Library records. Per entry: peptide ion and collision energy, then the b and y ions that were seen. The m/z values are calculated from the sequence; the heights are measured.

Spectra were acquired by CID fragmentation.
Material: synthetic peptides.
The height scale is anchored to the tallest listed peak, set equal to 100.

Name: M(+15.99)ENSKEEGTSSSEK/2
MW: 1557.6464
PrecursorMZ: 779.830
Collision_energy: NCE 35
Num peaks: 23
276.155 10 y2
277.085 10 b2
391.128 30 b3
450.219 28 y4
461.185 11 b8(2+)
478.160 9 b4
537.251 26 y5
555.224 10 b10(2+)
606.255 7 b5
638.299 6 y6
642.256 36 b12(2+)
695.321 100 y7
706.313 30 y13(2+)
735.298 36 b6
824.363 11 y8
864.340 27 b7
953.406 51 y9
1022.410 15 b9
1081.501 49 y10
1168.533 27 y11
1282.576 15 y12
1283.506 33 b12
1412.548 4 b13

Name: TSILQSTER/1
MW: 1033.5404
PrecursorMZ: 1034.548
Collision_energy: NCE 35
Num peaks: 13
302.171 18 b3
304.162 25 y2
405.209 28 y3
415.255 84 b4
492.241 100 y4
543.314 66 b5
620.300 50 y5
630.346 24 b6
731.393 15 b7
733.384 84 y6
846.468 81 y7
860.436 25 b8
933.500 98 y8

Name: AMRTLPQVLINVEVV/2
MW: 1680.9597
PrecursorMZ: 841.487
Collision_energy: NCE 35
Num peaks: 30
346.197 2 y3
359.186 2 b3
445.266 2 y4
449.252 1 b8(2+)
460.234 1 b4
505.794 2 b9(2+)
559.309 7 y5
562.336 4 b10(2+)
573.318 17 b5
619.358 5 b11(2+)
668.892 22 b12(2+)
670.370 5 b6
672.393 6 y6
733.413 50 b13(2+)
740.448 4 y13(2+)
782.948 100 b14(2+)
785.477 11 y7
798.429 8 b7
884.545 2 y8
897.497 18 b8
1010.582 16 b9
1012.604 1 y9
1109.656 14 y10
1123.666 39 b10
1222.741 2 y11
1237.708 5 b11
1323.788 1 y12
1336.777 11 b12
1465.820 3 b13
1479.889 1 y13

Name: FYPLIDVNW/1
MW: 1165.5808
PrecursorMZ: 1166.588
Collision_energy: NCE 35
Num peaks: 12
408.192 1 b3
418.208 1 y3
521.276 6 b4
533.235 1 y4
634.360 19 b5
646.320 6 y5
749.387 9 b6
759.404 1 y6
848.455 55 b7
856.456 100 y7
962.498 22 b8
1019.520 1 y8